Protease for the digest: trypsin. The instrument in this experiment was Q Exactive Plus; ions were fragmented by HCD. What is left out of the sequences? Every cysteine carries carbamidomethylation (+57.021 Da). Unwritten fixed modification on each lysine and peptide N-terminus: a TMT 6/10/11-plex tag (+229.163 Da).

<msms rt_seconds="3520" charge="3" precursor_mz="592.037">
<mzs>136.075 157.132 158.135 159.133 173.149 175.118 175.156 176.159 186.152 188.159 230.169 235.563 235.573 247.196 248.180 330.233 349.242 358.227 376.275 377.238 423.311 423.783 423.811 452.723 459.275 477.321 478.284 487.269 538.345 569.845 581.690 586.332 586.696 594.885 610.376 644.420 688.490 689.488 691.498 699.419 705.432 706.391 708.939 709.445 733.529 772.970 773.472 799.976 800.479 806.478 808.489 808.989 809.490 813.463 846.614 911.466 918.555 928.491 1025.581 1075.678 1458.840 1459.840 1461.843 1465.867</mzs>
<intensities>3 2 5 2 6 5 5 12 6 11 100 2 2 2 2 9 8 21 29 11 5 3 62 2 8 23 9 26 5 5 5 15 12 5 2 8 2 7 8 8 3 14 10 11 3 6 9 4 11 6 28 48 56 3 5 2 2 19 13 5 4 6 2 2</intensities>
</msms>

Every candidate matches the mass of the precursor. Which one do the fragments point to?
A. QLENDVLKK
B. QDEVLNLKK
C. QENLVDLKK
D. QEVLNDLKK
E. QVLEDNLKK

D, i.e. QEVLNDLKK.

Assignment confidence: near certain
Peak annotations: 376.275 = y(1) | 733.529 = y(2) | 846.614 = y(3) | 423.811 = y(3) 2+ | 1075.678 = y(5) | 538.345 = y(5) 2+ | 594.885 = y(6) 2+ | 644.420 = y(7) 2+ | 708.939 = y(8) 2+ | 358.227 = b(1) | 487.269 = b(2) | 586.332 = b(3) | 699.419 = b(4) | 813.463 = b(5) | 928.491 = b(6) | 911.466 = b(6)-NH3 | 330.233 = a(1) | 459.275 = a(2) | 230.169 = cleaved tag | 709.445 = y(8) 2+ M+1